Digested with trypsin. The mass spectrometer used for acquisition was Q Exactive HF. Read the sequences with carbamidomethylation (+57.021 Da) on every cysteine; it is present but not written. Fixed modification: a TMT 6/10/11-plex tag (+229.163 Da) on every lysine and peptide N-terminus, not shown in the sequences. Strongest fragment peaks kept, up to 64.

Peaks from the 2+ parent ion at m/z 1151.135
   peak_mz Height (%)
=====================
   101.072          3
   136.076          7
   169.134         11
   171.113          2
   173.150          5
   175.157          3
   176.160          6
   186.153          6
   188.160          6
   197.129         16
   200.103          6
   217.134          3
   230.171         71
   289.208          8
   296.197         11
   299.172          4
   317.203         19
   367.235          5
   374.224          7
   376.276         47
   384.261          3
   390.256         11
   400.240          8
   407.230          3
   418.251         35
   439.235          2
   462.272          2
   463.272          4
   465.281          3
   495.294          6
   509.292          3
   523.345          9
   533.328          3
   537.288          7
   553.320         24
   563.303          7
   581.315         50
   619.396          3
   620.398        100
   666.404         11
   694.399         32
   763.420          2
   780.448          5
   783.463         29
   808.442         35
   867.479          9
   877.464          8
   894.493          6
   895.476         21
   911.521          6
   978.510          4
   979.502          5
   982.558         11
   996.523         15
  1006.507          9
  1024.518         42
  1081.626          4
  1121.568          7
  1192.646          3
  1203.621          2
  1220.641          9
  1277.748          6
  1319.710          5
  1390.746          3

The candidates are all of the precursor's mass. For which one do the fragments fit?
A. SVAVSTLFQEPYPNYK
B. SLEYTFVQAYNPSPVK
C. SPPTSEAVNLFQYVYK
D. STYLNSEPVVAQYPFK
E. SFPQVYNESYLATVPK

STYLNSEPVVAQYPFK, option D. The b and y ions that match come to 2 for A, 2 for B, 2 for C, 19 for D and 2 for E.

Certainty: almost certain
Peak identities: y1 (376.276), y2 (523.345), y3 (620.398), y4 (783.463), y5 (911.521), y6 (982.558), y7 (1081.626), y9 (1277.748), b1 (317.203), b2 (418.251), b3 (581.315), b4 (694.399), b5 (808.442), b6 (895.476), b7 (1024.518), b8 (1121.568), b9 (1220.641), b10 (1319.710), b11 (1390.746), y5-NH3 (894.493), b2-H2O (400.240), b3-H2O (563.303), b6-H2O (877.464), b7-H2O (1006.507), b9-NH3 (1203.621), a1 (289.208), a2 (390.256), a3 (553.320), a4 (666.404), a5 (780.448), a6 (867.479), a7 (996.523), a9 (1192.646), PV-CO internal (169.134), VA internal (171.113), PV internal (197.129), AQ internal (200.103), PVV internal (296.197), VAQ internal (299.172), PVVA internal (367.235), PVVAQ internal (495.294), immonium Q (101.072), immonium Y (136.076), cleaved tag (230.171)